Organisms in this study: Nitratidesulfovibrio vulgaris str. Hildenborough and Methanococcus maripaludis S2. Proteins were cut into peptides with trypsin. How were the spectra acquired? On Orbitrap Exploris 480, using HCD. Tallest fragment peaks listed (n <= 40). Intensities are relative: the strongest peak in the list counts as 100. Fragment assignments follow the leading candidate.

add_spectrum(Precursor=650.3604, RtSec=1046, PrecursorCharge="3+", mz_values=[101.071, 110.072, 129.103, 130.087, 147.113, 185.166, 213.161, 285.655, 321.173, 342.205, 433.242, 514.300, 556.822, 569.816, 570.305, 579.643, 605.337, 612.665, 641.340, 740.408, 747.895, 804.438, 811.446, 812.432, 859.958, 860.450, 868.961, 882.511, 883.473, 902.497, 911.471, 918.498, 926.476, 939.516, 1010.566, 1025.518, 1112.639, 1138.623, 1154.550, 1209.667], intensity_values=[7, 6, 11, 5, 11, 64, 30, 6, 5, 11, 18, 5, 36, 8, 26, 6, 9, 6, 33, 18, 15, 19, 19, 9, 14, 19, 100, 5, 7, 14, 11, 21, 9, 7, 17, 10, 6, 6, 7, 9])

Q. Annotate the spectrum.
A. immonium Q (101.071), immonium H (110.072), y1-H2O+ (129.103), y1-NH3+ (130.087), y1+ (147.113), a2+ (185.166), b2+ (213.161), y6++ (285.655), y7++ (321.173), b3+ (342.205), y5+ (433.242), b11++ (569.816), y6+ (570.305), y18+++ (579.643), b12++ (605.337), y19+++ (612.665), y7+ (641.340), y8+ (740.408), y16++ (747.895), y17++ (804.438), y9+ (811.446), y18-H2O++ (859.958), y18-NH3++ (860.450), y18++ (868.961), b8+ (882.511), y19++ (918.498), b10+ (1010.566), b11+ (1138.623), b12+ (1209.667)

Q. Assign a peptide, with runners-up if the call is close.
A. LVEIARAEGAQAVAHGATGK
Estimated probability: 99%
Not ruled out: -